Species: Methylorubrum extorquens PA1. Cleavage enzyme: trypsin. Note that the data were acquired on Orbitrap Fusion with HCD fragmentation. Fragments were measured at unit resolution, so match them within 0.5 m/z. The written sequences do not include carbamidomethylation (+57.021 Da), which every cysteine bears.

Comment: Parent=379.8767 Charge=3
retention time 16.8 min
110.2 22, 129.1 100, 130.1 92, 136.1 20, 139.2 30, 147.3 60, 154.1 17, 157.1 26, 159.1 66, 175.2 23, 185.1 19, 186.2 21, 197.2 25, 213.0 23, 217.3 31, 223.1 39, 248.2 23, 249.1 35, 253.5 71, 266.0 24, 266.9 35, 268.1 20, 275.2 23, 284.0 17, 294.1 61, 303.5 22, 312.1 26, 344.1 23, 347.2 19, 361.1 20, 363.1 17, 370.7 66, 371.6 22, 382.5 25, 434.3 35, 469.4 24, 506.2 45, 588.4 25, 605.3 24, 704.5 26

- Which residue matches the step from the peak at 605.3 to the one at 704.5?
  Measured gap 99.2 versus residue mass 99.1: a match to valine (V).

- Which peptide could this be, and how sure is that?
  RHPDVVWTK (99%)

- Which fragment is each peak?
  110.2 [imm H]; 129.1 [a1 or y1-18]; 147.3 [y1]; 159.1 [imm W]; 248.2 [y2]; 253.5 [b4^2]; 294.1 [b2]; 303.5 [b5^2]; 363.1 [a3]; 434.3 [y3]; 506.2 [b4]; 605.3 [b5]; 704.5 [b6]